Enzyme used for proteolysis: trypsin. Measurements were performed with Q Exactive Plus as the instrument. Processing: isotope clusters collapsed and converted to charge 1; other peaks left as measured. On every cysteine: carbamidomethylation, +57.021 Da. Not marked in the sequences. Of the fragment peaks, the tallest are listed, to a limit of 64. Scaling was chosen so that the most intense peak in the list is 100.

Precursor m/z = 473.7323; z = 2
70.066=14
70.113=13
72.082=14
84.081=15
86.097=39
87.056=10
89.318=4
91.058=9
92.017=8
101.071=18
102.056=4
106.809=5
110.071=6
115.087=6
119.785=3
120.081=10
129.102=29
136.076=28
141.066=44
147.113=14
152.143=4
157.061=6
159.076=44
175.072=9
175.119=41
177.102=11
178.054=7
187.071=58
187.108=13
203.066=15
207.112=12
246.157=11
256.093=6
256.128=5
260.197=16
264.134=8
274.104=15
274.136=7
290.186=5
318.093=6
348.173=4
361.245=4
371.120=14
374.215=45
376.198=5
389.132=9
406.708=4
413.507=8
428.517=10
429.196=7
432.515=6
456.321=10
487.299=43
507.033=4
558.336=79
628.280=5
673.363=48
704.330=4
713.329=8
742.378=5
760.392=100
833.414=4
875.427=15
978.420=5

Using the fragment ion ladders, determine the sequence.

The uncharged mass of the precursor at m/z 473.7323 (2+) is 945.450 Da.

Beginning at water plus a proton (19.018), read the y ions from the C-terminus:
y1 175.119: +156.101 = R
y2 246.157: +71.038 = A
y3 374.215: +128.058 = Q
y4 487.299: +113.084 = L/I
y5 558.336: +71.037 = A
y6 673.363: +115.027 = D
y7 760.392: +87.029 = S
y8 875.427: +115.035 = D
Step from the last y ion to MH+: 71.03 = A

b series, read from the N-terminus, starting from a proton (1.007):
b 187.071: +186.064 = maybe W, or A + D, or E + G; order not shown
b 274.104: +87.033 = S
b 389.132: +115.028 = D

The spectrum matches ADSDALQAR, whose calculated mass is 945.452 Da. Telling L from I takes more than these masses.

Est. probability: 99%
Fragment assignments: 175.119 is y1; 246.157 is y2; 374.215 is y3; 487.299 is y4; 558.336 is y5; 673.363 is y6; 760.392 is y7; 875.427 is y8; 187.071 is b2; 274.104 is b3; 389.132 is b4; 742.378 is y7-H2O; 256.093 is b3-H2O; 371.120 is b4-H2O; 159.076 is a2; 175.072 is int(DS-CO); 203.066 is int(DS); 318.093 is int(DSD); 86.097 is immonium L/I; 101.071 is immonium Q